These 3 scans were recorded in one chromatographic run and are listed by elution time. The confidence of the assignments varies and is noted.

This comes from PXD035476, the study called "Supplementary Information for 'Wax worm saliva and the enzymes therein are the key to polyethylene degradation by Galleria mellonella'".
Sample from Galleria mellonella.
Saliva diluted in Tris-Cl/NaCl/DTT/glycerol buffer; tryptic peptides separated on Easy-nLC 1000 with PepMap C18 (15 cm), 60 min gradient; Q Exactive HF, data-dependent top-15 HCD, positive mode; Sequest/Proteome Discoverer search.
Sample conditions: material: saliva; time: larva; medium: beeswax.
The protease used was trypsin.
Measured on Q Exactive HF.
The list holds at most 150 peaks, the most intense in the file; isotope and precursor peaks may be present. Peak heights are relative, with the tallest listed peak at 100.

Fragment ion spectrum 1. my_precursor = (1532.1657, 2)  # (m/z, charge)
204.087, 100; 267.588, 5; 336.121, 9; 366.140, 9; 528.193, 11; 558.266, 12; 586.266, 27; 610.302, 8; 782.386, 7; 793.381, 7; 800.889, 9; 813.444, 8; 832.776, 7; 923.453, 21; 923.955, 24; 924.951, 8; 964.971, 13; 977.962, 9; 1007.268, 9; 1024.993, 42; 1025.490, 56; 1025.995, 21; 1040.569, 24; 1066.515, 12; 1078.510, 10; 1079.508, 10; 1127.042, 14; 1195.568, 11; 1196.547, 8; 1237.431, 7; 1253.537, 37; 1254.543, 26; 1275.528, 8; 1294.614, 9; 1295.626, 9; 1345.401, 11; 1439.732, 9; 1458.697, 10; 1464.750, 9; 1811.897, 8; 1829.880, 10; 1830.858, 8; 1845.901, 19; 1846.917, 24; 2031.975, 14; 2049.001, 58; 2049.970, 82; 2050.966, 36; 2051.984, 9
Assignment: DYGLHPVFHEVYGAN(+1216.42)K at M+1 [probable, 90%]
Explained intensity: 45%; Residues whose order the peaks leave open: D1-G3, L4-H5, P6-V7, F8-H9, V11-A14, N15-K16
Annotation: 336.121 b3; 586.266 b5; 782.386 b7; 1066.515 b9; 1195.568 b10; 793.381 b14++; 204.087 HexNAc oxonium; 366.140 HexHexNAc oxonium; 528.193 Hex2HexNAc oxonium; 923.453 Y0++; 1024.993 Y1++; 1845.901 Y0; 610.302 int(PVFHE); 923.955 Y0++ M+1; 1025.490 Y1++ M+1; 1025.995 Y1++ M+2; 1846.917 Y0 M+1

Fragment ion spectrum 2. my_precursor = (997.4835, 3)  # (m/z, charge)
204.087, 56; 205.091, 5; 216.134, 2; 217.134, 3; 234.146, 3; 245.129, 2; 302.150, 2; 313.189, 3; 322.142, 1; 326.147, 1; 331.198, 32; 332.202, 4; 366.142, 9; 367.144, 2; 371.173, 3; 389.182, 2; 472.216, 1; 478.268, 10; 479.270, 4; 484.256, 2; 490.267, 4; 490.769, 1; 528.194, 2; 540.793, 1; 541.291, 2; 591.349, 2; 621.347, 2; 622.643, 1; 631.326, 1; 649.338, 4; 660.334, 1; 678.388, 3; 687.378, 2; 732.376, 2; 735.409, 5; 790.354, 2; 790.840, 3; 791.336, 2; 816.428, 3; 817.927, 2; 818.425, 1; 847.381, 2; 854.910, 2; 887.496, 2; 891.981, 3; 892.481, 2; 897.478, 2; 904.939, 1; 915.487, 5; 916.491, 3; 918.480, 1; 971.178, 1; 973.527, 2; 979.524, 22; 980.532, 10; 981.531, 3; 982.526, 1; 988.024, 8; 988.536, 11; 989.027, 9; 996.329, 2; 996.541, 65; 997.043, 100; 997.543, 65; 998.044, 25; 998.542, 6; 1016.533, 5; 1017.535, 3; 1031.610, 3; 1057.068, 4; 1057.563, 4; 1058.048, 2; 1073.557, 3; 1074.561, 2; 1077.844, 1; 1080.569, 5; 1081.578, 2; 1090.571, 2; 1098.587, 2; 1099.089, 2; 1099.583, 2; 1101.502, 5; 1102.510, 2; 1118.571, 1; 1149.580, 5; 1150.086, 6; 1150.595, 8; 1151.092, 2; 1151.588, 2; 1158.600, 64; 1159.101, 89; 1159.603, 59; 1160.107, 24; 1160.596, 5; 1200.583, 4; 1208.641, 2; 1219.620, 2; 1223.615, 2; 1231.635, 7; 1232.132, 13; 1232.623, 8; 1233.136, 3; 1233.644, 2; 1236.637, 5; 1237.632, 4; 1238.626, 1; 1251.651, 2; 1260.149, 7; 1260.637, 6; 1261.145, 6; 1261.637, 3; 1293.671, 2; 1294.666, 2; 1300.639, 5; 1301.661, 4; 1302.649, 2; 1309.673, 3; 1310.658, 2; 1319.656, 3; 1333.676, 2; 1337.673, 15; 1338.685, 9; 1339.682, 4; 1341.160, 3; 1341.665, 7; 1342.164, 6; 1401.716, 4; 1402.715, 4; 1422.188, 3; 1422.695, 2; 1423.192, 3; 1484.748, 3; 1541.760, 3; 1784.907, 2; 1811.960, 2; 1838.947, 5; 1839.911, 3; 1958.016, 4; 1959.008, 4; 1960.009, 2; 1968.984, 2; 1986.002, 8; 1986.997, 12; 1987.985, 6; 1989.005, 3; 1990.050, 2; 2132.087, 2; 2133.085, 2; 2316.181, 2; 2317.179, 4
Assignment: RQN(+876.32)ITVTGYTPFGSLFPSK at M+1 [probable, 90%]
Explained intensity: 47%; Residues whose order the peaks leave open: R1-V6, G8-Y9, S18-K19
Annotation: 234.146 y2; 331.198 y3; 478.268 y4; 591.349 y5; 678.388 y6; 735.409 y7; 979.524 y9; 490.267 y9++; 1080.569 y10; 540.793 y10++; 1300.639 y12; 1401.716 y13; 1231.635 b11; 216.134 y2-H2O; 313.189 y3-H2O; 1016.533 b9-NH3; 204.087 HexNAc oxonium; 366.142 HexHexNAc oxonium; 528.194 Hex2HexNAc oxonium; 1057.068 Y0++; 1158.600 Y1++; 1260.149 Y2++; 1341.160 Y3++; 1422.188 Y4++; 2316.181 Y1; 217.134 int(PF-CO); 245.129 int(PF); 302.150 int(PFG); 322.142 int(TGY); 389.182 int(PFGS); 649.338 int(PFGSLF); 205.091 HexNAc oxonium M+1; 332.202 y3 M+1; 367.144 HexHexNAc oxonium M+1; 479.270 y4 M+1; 490.769 y9++ M+1; 541.291 y10++ M+1; 980.532 y9 M+1; 981.531 y9 M+2; 982.526 y9 M+3; 1017.535 b9-NH3 M+1; 1057.563 Y0++ M+1; 1081.578 y10 M+1; 1159.101 Y1++ M+1; 1159.603 Y1++ M+2; 1160.107 Y1++ M+3; 1341.665 Y3++ M+1; 1342.164 Y3++ M+2; 1402.715 y13 M+1; 1422.695 Y4++ M+1; 1423.192 Y4++ M+2; 2317.179 Y1 M+1

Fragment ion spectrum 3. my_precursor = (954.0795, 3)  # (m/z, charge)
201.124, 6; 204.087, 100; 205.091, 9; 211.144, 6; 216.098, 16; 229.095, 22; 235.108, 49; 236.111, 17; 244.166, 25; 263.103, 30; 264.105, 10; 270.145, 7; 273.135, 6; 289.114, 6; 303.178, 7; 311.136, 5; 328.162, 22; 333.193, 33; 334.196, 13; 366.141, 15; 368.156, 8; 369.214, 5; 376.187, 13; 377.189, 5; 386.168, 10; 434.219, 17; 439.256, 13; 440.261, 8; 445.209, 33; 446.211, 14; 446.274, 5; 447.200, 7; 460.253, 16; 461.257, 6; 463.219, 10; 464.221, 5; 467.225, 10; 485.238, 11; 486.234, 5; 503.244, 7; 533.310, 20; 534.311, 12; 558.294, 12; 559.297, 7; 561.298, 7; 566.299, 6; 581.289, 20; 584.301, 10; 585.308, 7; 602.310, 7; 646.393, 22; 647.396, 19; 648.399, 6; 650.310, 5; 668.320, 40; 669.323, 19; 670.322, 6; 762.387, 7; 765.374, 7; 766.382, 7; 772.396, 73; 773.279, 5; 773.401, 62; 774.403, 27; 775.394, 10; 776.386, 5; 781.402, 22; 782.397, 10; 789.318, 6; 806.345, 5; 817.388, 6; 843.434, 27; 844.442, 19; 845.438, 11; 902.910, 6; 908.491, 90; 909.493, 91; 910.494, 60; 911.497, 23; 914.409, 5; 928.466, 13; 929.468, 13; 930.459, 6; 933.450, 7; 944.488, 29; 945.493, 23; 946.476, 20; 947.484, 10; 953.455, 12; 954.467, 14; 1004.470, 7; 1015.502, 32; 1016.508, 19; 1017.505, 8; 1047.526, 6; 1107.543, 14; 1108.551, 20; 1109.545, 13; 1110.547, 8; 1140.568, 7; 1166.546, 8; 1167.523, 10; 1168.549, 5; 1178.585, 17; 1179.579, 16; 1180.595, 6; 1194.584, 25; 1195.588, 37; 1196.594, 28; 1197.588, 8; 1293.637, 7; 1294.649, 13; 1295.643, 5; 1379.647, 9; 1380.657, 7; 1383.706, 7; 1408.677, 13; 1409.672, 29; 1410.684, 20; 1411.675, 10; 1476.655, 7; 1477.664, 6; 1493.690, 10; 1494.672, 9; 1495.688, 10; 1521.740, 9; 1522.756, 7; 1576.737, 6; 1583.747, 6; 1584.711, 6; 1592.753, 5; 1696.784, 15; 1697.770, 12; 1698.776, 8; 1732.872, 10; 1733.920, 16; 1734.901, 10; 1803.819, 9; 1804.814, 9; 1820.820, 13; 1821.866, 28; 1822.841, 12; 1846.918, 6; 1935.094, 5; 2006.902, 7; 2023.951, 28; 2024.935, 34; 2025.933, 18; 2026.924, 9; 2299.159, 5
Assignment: unidentified